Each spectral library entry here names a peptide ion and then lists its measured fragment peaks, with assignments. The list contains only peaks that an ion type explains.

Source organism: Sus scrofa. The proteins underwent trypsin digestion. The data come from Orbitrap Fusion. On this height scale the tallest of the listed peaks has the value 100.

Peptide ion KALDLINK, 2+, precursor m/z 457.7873
101.108	6	a1
129.104	100	y1-H2O
130.087	15	y1-NH3
147.114	19	y1
157.135	2	int. AL-CO
182.131	5	b2-H2O
183.115	10	b2-NH3
185.131	4	int. AL
199.182	4	int. LI-CO
200.141	5	b2
201.125	3	int. LD-CO
227.177	3	int. LI
228.136	3	int. IN
229.121	12	int. LD
243.147	5	y2-H2O
244.132	17	y2-NH3
261.159	51	y2
285.232	2	a3
295.216	5	b3-H2O
296.200	4	b3-NH3
300.159	31	int. ALD
313.227	8	b3
342.206	25	int. LDL
357.217	4	y3-NH3
374.244	15	y3
410.246	6	b4-H2O
411.230	12	b4-NH3
413.244	23	int. ALDL
428.255	12	b4
449.279	8	prec-NH3 2+
455.292	5	int. LDLI
487.330	16	y4
513.344	5	a5
523.329	4	b5-H2O
524.316	9	b5-NH3
541.341	21	b5
585.336	2	y5-NH3
602.358	12	y5
626.431	5	a6
654.425	8	b6
698.422	2	y6-NH3
715.442	24	y6
751.436	2	b7-NH3
769.458	6	y7-NH3
786.480	29	y7
Est. probability: 99%